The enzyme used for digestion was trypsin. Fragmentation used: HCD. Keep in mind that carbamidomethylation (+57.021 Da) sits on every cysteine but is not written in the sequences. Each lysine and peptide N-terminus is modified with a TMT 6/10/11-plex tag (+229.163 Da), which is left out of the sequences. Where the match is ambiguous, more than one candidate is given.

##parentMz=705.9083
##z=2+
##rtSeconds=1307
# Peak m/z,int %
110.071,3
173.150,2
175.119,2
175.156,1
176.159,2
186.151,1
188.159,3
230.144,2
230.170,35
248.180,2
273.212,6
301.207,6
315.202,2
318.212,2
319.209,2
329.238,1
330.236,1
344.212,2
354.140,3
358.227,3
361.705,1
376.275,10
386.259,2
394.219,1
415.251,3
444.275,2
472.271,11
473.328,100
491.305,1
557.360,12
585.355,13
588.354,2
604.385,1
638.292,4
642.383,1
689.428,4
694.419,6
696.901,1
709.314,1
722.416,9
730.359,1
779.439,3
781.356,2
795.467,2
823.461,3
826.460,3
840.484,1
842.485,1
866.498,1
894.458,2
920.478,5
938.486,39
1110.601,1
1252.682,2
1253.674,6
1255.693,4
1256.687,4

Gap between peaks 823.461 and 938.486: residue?
Observed 115.025, residue mass 115.027, matched to aspartate (D).

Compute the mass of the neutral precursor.
1409.802 Da, the result of (m/z minus 1.00728) times 2.

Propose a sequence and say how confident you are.
AGGGLHTDPK 99%

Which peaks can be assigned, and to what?
110.071 (immonium H), 230.170 (cleaved tag), 273.212 (a1), 301.207 (b1), 330.236 (a2), 354.140 (internal HTD), 358.227 (b2), 376.275 (y1), 415.251 (b3), 444.275 (a4), 472.271 (b4), 473.328 (y2), 557.360 (a5), 585.355 (b5), 588.354 (y3), 694.419 (a6), 696.901 (precursor-H2O++), 722.416 (b6), 795.467 (a7), 823.461 (b7), 826.460 (y5), 920.478 (b8-H2O), 938.486 (b8), 1110.601 (y9)